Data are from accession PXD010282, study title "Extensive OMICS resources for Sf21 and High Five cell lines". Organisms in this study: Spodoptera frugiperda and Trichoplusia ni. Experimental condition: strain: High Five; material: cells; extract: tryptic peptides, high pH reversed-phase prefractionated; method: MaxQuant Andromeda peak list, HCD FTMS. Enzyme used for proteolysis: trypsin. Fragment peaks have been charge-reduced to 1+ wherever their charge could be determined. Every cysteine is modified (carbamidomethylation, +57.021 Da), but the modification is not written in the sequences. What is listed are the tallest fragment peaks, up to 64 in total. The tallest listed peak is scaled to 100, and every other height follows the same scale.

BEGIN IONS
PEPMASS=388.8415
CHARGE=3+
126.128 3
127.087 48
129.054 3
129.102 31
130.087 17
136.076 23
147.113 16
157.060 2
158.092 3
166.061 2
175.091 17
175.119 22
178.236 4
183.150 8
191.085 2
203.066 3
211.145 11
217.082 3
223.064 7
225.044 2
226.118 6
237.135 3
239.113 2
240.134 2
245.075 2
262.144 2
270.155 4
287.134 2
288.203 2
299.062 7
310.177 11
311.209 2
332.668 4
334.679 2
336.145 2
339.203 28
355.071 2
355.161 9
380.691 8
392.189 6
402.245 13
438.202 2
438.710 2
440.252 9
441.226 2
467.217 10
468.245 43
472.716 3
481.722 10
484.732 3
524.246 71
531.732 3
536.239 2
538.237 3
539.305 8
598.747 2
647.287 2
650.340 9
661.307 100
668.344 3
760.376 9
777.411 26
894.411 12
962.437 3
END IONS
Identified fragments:
y1+ 175.119
y3+ 467.217
y4+ 524.246
y5+ 661.307
y6+ 760.376
y6++ 380.691
y7++ 438.202
y8+ 962.437
y8++ 481.722
y1-NH3+ 158.092
y2-NH3+ 287.134
y8-H2O++ 472.716
y9-H2O++ 538.237
a2+ 175.091
SD internal 203.066
VH internal 237.135
immonium Y 136.076
Best candidate: AMSDVHGYER (0.99)
Chemical formula: C48H73N15O17S; Explained intensity: 43%; Cleavages seen: 7 of 9; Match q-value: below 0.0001; Measured neutral mass: 1163.503 Da; Stretches of unproven order: A1-M2, Y8-E9